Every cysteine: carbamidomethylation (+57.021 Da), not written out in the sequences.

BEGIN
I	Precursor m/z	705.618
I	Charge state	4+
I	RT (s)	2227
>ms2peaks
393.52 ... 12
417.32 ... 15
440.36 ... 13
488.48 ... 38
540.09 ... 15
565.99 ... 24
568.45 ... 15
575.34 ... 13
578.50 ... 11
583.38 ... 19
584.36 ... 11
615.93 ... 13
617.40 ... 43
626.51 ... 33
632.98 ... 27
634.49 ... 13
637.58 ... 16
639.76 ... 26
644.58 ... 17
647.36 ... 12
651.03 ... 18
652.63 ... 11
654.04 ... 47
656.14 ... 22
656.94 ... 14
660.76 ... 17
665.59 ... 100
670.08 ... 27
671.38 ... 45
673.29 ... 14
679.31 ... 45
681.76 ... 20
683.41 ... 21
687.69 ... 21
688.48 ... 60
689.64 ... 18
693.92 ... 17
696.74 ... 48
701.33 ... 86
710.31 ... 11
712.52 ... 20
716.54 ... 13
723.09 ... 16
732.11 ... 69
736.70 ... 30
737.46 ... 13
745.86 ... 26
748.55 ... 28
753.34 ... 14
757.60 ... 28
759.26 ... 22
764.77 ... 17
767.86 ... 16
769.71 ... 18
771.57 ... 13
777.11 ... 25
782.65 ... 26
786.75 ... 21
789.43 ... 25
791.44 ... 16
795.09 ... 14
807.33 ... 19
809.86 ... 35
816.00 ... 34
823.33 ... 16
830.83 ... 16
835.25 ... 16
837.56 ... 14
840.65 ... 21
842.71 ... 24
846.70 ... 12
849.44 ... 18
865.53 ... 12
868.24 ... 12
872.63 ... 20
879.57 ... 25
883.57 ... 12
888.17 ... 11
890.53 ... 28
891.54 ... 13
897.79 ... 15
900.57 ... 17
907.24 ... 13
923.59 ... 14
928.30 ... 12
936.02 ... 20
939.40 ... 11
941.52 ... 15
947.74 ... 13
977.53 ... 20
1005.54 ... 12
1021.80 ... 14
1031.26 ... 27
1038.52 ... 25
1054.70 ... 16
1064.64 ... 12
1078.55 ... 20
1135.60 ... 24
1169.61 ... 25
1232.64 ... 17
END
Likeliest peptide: LSVVEKTSTSHHPSPPPPTQHVTPMK 0.99
Mods: none
Elemental formula: C124H199N35O38S
Theoretical neutral mass: 2818.4436 Da
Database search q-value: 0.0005
Source protein: Elongation factor 1-delta (LOC110070155, A0A6J0SAQ1)
Position in protein: 563-588
Residues the ladder does not order: L1-T7, S8-H11, P13-S14, T19-Q20, V22-T23, P24-K26
Assignments:
| m/z | ion |
|---|---|
| 575.34 | y5 |
| 654.04 | b12^2+ |
| 665.59 | y12^2+ |
| 688.48 | y19^3+ |
| 701.33 | precursor-H2O^4+ |
| 712.52 | y6 |
| 745.86 | b14^2+ |
| 757.60 | y14^2+ or b7 |
| 816.00 | b23^3+ |
| 941.52 | y8 |
| 1038.52 | y9 |
| 1054.70 | b20^2+ |
| 1135.60 | y10 |
| 1169.61 | b11 |
| 1232.64 | y11 |

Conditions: Sample from Pogona vitticeps. Cleavage enzyme: trypsin. The measurements were made on Orbitrap Fusion Lumos. MS2 resolution: low (0.5 m/z tolerance).